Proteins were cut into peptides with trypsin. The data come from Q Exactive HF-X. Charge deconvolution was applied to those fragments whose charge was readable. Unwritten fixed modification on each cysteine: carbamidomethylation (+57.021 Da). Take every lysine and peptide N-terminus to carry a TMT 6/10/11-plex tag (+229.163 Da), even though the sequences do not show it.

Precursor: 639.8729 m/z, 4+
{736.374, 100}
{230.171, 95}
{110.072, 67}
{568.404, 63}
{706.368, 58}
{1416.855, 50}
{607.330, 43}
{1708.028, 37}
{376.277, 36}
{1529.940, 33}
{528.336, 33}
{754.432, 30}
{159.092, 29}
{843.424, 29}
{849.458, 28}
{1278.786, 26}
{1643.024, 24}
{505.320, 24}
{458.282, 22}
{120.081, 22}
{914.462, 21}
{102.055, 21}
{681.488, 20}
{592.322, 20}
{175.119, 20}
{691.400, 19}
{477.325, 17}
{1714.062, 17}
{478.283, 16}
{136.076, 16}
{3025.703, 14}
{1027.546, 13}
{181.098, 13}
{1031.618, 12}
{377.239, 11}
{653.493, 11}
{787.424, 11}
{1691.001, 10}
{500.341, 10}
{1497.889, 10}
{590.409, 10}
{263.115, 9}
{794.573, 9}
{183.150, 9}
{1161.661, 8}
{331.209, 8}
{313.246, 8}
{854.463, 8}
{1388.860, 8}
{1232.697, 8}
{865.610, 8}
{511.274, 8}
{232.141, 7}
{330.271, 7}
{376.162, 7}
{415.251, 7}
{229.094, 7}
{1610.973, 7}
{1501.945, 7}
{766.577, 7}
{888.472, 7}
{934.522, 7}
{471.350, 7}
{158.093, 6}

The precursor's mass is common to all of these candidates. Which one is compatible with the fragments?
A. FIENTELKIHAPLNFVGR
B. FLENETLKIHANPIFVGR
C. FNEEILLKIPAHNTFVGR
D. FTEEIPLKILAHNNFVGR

D (FTEEIPLKILAHNNFVGR).

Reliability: confident
Fragment assignments:
  175.119 y1
  232.141 y2
  331.209 y3
  592.322 y5
  706.368 y6
  843.424 y7
  914.462 y8
  1027.546 y9
  1497.889 y11
  1610.973 y12
  1708.028 y13
  377.239 b1
  478.283 b2
  607.330 b3
  736.374 b4
  849.458 b5
  1416.855 b8
  1529.940 b9
  1643.024 b10
  1714.062 b11
  158.093 y1-NH3
  1691.001 y13-NH3
  1388.860 a8
  1501.945 a9
  229.094 int. NN
  376.162 int. NNF
  471.350 int. LK
  568.404 int. PLK
  681.488 int. IPLK
  794.573 int. PLKIL
  865.610 int. PLKILA
  102.055 imm(E)
  110.072 imm(H)
  120.081 imm(F)
  230.171 tag ion